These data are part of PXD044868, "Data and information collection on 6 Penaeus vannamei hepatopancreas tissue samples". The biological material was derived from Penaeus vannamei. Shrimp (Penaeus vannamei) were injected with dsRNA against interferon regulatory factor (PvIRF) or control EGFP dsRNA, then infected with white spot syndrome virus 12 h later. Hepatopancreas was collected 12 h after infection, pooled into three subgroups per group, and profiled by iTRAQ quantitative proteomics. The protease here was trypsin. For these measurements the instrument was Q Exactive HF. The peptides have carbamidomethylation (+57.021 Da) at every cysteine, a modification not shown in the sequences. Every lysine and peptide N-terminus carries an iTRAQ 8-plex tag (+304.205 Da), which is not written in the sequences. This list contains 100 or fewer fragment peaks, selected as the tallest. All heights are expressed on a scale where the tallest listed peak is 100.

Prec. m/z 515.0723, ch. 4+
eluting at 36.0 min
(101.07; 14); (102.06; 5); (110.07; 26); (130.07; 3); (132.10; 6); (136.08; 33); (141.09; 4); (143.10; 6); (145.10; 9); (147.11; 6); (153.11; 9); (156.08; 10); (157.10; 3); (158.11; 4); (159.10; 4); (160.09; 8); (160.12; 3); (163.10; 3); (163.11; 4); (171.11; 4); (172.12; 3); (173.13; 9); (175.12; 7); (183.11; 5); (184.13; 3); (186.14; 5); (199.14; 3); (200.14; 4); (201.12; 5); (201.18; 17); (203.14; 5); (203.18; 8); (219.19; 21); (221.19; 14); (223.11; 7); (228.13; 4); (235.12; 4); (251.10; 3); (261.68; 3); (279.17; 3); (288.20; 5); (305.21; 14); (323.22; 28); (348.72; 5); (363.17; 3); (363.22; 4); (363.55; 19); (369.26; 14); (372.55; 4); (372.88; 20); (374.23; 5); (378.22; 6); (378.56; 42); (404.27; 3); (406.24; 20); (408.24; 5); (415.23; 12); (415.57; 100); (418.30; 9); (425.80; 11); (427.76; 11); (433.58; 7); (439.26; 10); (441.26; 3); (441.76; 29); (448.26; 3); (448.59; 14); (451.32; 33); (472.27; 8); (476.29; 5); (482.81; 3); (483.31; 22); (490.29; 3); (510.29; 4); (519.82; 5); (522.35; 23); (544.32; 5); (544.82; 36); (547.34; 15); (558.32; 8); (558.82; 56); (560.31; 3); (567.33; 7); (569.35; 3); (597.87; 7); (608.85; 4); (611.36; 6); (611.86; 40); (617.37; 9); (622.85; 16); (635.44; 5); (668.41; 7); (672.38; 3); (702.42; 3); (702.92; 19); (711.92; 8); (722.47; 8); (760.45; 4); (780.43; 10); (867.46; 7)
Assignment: KIDQEISLAK (99%)
Monoisotopic mass: 2056.2660 Da
Backbone bonds with an ion: 9 of 9
Protein match: Charged multivesicular body protein 4b (C7M84_000947, A0A3R7PXM5)
Organism: Penaeus vannamei
Measured neutral mass: 2056.260 Da
Order not fixed by the main ion series: none
What each peak is: 101.07: immonium Q; 102.06: immonium E; 261.68: y2++; 369.26: b1++; 425.80: b2++; 451.32: y1+; 483.31: b3++; 522.35: y2+; 547.34: b4++; 611.86: b5++; 635.44: y3+; 668.41: b6++; 702.92: b7-H2O++; 711.92: b7++; 722.47: y4+